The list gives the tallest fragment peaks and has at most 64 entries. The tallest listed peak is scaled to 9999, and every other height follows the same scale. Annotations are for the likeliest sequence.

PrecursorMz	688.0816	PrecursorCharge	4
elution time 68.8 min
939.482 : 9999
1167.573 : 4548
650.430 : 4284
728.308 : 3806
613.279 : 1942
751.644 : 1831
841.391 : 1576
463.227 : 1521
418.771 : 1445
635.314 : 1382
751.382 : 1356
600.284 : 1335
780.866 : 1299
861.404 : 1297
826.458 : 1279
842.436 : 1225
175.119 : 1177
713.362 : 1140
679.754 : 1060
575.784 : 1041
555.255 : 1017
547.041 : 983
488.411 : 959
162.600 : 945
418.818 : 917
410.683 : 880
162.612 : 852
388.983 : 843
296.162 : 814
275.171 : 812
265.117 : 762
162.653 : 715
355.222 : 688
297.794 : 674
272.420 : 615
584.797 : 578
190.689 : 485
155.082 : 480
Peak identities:
y1	175.119
y5	463.227
y6	600.284
y7	713.362
y8	826.458
y11	1167.573
y14^2	780.866
b7	861.404
y11-17^2	575.784
Peptide: KQTVQM(+15.99)ESQIYETPEDIIHGSGSR, probability 0.90
Mods: oxidation on M6
Elemental formula: C115H185N33O43S
Theoretical neutral mass: 2748.3025 Da
Precursor mass error: -1.9 ppm
Bond coverage: 8 of 23
Measured neutral mass: 2748.297 Da

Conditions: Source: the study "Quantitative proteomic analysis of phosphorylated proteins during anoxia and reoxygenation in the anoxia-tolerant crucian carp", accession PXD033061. The sample is from Carassius carassius. Sample details: material: brain; extract: phosphopeptides (TiO2 enrichment). Digest: trypsin. MS/MS acquired on Q Exactive.